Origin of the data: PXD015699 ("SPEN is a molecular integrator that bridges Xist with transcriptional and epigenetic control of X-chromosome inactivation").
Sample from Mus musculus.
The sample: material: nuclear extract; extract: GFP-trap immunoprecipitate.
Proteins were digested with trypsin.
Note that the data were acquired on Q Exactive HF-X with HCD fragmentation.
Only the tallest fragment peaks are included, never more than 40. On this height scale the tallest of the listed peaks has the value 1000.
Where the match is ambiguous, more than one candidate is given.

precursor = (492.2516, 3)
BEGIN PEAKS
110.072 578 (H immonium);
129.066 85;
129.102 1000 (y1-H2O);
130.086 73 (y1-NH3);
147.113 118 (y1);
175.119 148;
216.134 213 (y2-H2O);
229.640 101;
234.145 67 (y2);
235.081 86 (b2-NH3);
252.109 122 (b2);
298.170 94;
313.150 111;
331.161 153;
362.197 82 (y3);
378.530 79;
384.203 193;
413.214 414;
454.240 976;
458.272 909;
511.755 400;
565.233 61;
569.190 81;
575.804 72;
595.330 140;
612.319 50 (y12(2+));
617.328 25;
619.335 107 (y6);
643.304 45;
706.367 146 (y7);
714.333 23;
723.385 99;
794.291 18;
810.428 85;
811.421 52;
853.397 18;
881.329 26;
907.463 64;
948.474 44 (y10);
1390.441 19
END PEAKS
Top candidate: NHFKGGQSGLSQSK
Chance of being right: 99%
Competing matches: none
Modified residues: none
Molecular formula: C62H99N21O21
Calculated monoisotopic mass: 1473.7324 Da
Cleavages seen: 7 of 13
From protein: Lymphocyte-specific helicase (Hells, Q60848)